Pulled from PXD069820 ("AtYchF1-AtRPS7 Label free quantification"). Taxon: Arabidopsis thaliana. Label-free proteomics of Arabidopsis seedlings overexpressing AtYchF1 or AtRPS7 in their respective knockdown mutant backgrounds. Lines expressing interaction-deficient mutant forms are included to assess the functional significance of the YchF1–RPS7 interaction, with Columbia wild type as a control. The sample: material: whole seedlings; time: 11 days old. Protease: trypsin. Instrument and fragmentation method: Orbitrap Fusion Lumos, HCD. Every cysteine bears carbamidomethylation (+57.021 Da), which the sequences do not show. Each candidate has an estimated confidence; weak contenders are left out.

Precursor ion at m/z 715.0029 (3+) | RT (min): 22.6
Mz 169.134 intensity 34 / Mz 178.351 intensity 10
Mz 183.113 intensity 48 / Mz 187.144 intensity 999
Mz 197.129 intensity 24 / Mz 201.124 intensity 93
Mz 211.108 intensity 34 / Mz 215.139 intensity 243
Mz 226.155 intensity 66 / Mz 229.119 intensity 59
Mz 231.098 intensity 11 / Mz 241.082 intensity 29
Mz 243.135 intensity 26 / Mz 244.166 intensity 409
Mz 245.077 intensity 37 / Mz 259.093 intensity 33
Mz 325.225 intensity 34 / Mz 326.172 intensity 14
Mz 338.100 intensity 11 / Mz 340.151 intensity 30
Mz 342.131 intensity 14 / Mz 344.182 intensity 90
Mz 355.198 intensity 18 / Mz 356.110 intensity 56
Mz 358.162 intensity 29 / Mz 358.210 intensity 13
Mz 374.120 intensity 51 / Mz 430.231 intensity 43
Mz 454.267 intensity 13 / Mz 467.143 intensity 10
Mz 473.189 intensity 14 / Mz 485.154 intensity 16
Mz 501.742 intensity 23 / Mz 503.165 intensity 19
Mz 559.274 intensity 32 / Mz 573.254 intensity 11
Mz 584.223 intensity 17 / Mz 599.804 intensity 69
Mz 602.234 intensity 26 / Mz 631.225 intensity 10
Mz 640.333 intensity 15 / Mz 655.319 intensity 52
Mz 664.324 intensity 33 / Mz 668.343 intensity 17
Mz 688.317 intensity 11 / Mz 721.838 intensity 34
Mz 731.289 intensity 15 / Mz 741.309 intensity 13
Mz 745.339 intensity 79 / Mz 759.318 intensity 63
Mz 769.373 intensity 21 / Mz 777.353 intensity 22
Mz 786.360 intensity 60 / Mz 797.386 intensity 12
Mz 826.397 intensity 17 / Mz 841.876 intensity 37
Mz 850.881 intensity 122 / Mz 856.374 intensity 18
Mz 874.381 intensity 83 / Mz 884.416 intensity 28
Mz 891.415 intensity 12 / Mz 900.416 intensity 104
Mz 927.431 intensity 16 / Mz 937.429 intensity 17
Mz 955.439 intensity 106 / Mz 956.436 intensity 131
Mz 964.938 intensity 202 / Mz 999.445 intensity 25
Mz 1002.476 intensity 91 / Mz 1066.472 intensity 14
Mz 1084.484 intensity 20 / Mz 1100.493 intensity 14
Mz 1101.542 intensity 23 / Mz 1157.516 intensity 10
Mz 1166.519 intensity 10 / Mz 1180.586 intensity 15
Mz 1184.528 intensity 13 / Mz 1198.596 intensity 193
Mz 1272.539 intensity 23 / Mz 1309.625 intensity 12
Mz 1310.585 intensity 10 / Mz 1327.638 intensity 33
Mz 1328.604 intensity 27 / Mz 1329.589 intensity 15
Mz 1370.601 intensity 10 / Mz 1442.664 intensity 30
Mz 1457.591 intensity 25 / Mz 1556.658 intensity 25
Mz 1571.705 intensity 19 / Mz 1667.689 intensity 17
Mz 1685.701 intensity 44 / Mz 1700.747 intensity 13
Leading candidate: TIEVEEDEPVKEGEEGEPK (99%)
Molecular formula: C90H143N21O39 | Precursor error: +0.8 ppm | Matched intensity: 80% | Cleavages seen: 15 of 18 | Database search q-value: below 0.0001 | Residues whose order the peaks leave open: T1-I2, G16-E17, P18-K19
Interpreted peaks: 244.166 y2, 430.231 y4, 559.274 y5, 688.317 y6, 745.339 y7, 874.381 y8, 1002.476 y9, 501.742 y9^2, 1101.542 y10, 1198.596 y11, 599.804 y11^2, 1327.638 y12, 664.324 y12^2, 1442.664 y13, 721.838 y13^2, 1571.705 y14, 786.360 y14^2, 1700.747 y15, 850.881 y15^2, 900.416 y16^2, 964.938 y17^2, 215.139 b2, 344.182 b3, 226.155 y2-H2O, 355.198 y3-H2O, 856.374 y8-H2O, 1180.586 y11-H2O, 1309.625 y12-H2O, 655.319 y12-H2O^2, 777.353 y14-H2O^2, 841.876 y15-H2O^2, 891.415 y16-H2O^2, 197.129 b2-H2O, 326.172 b3-H2O, 187.144 a2, 201.124 internal EV-CO, 211.108 internal EV-H2O, 229.119 internal EV, 231.098 internal EE-CO, 241.082 internal EE-H2O, 243.135 internal IE, 245.077 internal ED, 259.093 internal EE, 325.225 internal PVK, 340.151 internal EVE-H2O, 342.131 internal DEP, 356.110 internal EED-H2O, 358.162 internal EVE, 374.120 internal EED, 454.267 internal EPVK, 473.189 internal VEED, 503.165 internal EEDE, 640.333 internal PVKEGE